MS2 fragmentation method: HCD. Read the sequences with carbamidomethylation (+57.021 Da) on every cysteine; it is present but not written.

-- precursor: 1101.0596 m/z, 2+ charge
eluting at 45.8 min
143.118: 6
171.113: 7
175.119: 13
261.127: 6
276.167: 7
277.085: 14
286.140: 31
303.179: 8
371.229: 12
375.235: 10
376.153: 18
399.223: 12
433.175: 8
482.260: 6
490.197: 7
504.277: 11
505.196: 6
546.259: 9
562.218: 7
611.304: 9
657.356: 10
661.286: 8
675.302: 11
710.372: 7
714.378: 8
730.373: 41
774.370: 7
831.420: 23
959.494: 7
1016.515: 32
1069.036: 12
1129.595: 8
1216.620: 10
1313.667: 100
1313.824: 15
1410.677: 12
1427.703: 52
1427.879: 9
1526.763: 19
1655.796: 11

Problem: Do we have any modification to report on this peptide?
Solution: Yes (oxidation on M5).

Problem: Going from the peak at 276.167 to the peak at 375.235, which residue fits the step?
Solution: The two peaks differ by 99.068; this matches valine (V), residue mass 99.068.

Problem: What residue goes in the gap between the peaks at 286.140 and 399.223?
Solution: With a residue mass of 113.084, leucine or isoleucine (L/I) matches the gap of 113.083.

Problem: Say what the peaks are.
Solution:
ion	m/z
y1 +R	175.119
y2 +T	276.167
y3 +V	375.235
y4 +E	504.277
y6 +PE	730.373
y7 +T	831.420
y12^2	657.356
y13^2 +N	714.378
b2 +GL	171.113
b3 +D	286.140
b4 +I	399.223
b5 +M(+15.99)	546.259
b6 +E	675.302
b7 +V	774.370
b5-64	482.260
b6-64	611.304
b7-64	710.372
a2	143.118
a4	371.229
int DIM(+15.99)	376.153
int M(+15.99)EVN	490.197
int DIM(+15.99)E	505.196

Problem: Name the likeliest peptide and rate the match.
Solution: GLDIM(+15.99)EVNPSLGKTPEEVTR
Posterior probability: 99%

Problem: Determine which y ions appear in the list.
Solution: y1, y2, y3, y4, y6, y7, y12 and y13.

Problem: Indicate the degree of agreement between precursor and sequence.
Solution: Calc. m/z 1101.0596, error 0.0 ppm.

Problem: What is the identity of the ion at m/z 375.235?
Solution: Peak m/z 375.235 -> y3: the last 3 residues (VTR), charge 1+.